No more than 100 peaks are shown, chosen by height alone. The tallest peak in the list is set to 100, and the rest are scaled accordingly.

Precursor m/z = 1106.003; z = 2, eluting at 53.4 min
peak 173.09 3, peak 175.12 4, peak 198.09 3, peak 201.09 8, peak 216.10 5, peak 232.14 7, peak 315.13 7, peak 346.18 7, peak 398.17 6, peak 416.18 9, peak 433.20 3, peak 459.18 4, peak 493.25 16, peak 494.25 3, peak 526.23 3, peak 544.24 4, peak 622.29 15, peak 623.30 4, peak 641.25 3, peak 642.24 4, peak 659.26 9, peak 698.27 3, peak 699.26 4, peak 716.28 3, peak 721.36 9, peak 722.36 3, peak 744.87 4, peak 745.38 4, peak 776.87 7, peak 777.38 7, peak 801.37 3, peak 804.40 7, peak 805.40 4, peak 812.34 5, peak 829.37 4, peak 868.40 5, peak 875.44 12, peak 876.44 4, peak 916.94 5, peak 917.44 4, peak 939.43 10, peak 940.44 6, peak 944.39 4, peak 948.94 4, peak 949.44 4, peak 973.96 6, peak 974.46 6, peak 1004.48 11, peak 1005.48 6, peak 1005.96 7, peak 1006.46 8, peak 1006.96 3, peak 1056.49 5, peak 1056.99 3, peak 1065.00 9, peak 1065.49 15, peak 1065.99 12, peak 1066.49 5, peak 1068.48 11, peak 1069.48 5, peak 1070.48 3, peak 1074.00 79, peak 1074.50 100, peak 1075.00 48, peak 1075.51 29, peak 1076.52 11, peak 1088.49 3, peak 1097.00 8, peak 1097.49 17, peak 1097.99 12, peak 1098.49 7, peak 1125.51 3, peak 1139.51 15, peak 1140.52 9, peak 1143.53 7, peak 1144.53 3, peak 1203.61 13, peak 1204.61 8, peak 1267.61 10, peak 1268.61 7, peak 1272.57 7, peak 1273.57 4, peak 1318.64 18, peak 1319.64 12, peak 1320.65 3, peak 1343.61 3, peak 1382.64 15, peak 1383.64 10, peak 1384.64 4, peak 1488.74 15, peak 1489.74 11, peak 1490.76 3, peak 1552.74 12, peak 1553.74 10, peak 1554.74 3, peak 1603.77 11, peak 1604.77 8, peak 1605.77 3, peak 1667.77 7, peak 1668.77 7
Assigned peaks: y1+ +R 175.12, y2+ +G 232.14, y3+ +N 346.18, y4+ +F 493.25, y5+ +E 622.29, y6+ +V 721.36, y7+ +M[+15.9949] 868.40, y8+ +A 939.43, y9+ +E 1068.48, y10+ +A 1139.51, y11+ +K 1267.61, y12+ +D 1382.64, y14+ +GI 1552.74, y14++ 776.87, y15+ +D 1667.77, y17++ +TQ 948.94, y18++ +N 1005.96, b2+ +AE 201.09, b3+ +N 315.13, b4+ +T 416.18, b5+ +Q 544.24, b6+ +D 659.26, b7+ +G 716.28, b8+ +I 829.37, b9+ +D 944.39, b11+ +KA 1143.53, b12+ +E 1272.57, b13+ +A 1343.61, y7-CH4SO+ 804.40, y8-CH4SO+ 875.44, y9-CH4SO+ 1004.48, y10-CH4SO+ 1075.51, y11-CH4SO+ 1203.61, y12-CH4SO+ 1318.64, y14-CH4SO+ 1488.74, y14-CH4SO++ 744.87, y15-CH4SO+ 1603.77, y17-CH4SO++ 916.94, y18-CH4SO++ 973.96, b4-H2O+ 398.17, b5-H2O+ 526.23, b6-H2O+ 641.25, b6-NH3+ 642.24, b7-H2O+ 698.27, b7-NH3+ 699.26, b8-NH3+ 812.34, b11-H2O+ 1125.51, a2+ 173.09, a8+ 801.37, prec-CH4SO++ 1074.00, prec-H2O++ 1097.00, prec-NH3++ 1097.49, int. NT-H2O 198.09, int. NT 216.10, int. NTQD 459.18, y4+ isotope 494.25, y5+ isotope 623.30, y6+ isotope 722.36, y14-CH4SO++ isotope 745.38, y14++ isotope 777.38, y7-CH4SO+ isotope 805.40, y8-CH4SO+ isotope 876.44, y17-CH4SO++ isotope 917.44, y8+ isotope 940.44, y17++ isotope 949.44, y18-CH4SO++ isotope 974.46, y9-CH4SO+ isotope 1005.48, y18++ isotope 1006.46, y18++ 2nd isotope 1006.96, y9+ isotope 1069.48, y9+ 2nd isotope 1070.48, prec-CH4SO++ isotope 1074.50, prec-CH4SO++ 2nd isotope 1075.00, y10-CH4SO+ isotope 1076.52, prec-NH3++ isotope 1097.99, prec-NH3++ 2nd isotope 1098.49, y10+ isotope 1140.52, b11+ isotope 1144.53, y11-CH4SO+ isotope 1204.61, y11+ isotope 1268.61, b12+ isotope 1273.57, y12-CH4SO+ isotope 1319.64, y12-CH4SO+ 2nd isotope 1320.65, y12+ isotope 1383.64, y12+ 2nd isotope 1384.64, y14-CH4SO+ isotope 1489.74, y14+ isotope 1553.74, y14+ 2nd isotope 1554.74, y15-CH4SO+ isotope 1604.77, y15-CH4SO+ 2nd isotope 1605.77, y15+ isotope 1668.77
Best match: AENTQDGIDKAEAM[+15.9949]VEFNGR [high, 99%]
Modifications: oxidation on M14
Molecular formula: C90H143N27O36S
Theoretical neutral mass: 2209.9910 Da
Observed mass: 2209.991 Da
Order taken from the database: A1-E2

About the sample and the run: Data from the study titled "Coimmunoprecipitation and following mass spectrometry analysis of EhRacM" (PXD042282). Species sampled: Entamoeba histolytica HM-1:IMSS. Sample conditions: strain: HM-1:IMSS; material: trophozoites; genotype: HA-EhRacM overexpression; treatment: DSP crosslinking; medium: BIS medium; extract: anti-HA co-immunoprecipitation eluate. Digest: trypsin. Tandem mass spectra were obtained on Orbitrap Fusion Lumos.